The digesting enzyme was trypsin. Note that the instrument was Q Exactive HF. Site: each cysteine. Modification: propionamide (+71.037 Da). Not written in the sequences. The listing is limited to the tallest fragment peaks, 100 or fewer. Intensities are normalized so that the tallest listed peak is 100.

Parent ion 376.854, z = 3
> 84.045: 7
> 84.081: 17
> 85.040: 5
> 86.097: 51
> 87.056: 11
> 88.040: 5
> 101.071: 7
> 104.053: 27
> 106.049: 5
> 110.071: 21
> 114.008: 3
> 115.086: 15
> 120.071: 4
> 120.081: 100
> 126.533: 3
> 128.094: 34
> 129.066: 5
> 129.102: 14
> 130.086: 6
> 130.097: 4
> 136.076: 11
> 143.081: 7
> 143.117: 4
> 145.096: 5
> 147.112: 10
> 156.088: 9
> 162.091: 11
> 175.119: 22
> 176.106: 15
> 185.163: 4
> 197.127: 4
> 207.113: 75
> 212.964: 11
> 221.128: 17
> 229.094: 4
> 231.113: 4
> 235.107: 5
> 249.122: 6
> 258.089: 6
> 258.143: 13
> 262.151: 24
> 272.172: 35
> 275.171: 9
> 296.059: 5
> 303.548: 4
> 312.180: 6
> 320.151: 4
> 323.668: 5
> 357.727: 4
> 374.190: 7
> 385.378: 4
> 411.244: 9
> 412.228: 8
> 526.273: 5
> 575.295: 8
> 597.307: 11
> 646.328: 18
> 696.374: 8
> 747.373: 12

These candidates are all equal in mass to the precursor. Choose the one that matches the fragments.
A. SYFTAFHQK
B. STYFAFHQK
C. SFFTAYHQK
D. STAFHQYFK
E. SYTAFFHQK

Option C.

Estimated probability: 0.99
Assigned peaks: 120.081 immonium F | 207.113 a2 | 110.071 immonium H | 646.328 y5 | 84.081 immonium K-NH3 | 129.102 y1-H2O | 258.143 y2-NH3 | 747.373 y6 | 136.076 immonium Y | 147.112 y1 | 275.171 y2 | 575.295 y4 | 412.228 y3 | 374.190 y6++ | 101.071 immonium Q | 84.045 immonium Q-NH3 | 130.086 y1-NH3 | 323.668 y5++ | 235.107 b2